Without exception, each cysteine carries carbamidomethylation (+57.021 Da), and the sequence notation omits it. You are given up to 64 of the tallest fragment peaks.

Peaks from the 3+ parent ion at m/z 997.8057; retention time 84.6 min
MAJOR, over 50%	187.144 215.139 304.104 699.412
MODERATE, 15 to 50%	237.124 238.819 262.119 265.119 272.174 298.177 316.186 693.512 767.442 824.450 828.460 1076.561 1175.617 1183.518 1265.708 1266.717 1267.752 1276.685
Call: TLTYFNYDYSGDFQTVTFEGPEIRK, 90%
Mods: none | Monoisotopic mass: 2990.3974 Da | Precursor error: -0.7 ppm | Matched intensity: 62% | Bond coverage: 6 of 24 | Protein's organism: Bos taurus | Stretches of unproven order: T1-L2, Y4-Q14, T15-V16, T17-F18, G20-K25
Identified fragments: 699.412 [y6] | 828.460 [y7] | 1076.561 [y9] | 1276.685 [y11] | 215.139 [b2] | 316.186 [b3] | 298.177 [b3-H2O] | 187.144 [a2] | 237.124 [int TY-CO] | 262.119 [int FN] | 265.119 [int TY]

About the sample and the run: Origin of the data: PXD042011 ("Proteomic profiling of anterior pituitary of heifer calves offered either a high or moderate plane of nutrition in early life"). The sample was prepared from Bos taurus. Frozen pituitary tissue was bead-homogenised and the protein extracted, then digested with the PreOmics iST kit. Label-free LC-MS/MS used an M-Class UPLC coupled to a Q Exactive HF-X in random order. Proteins were quantified with MaxQuant. Experimental condition: material: anterior pituitary; time: 21 weeks of age. Peptides were generated by digestion with trypsin. For these spectra the fragmentation method was HCD.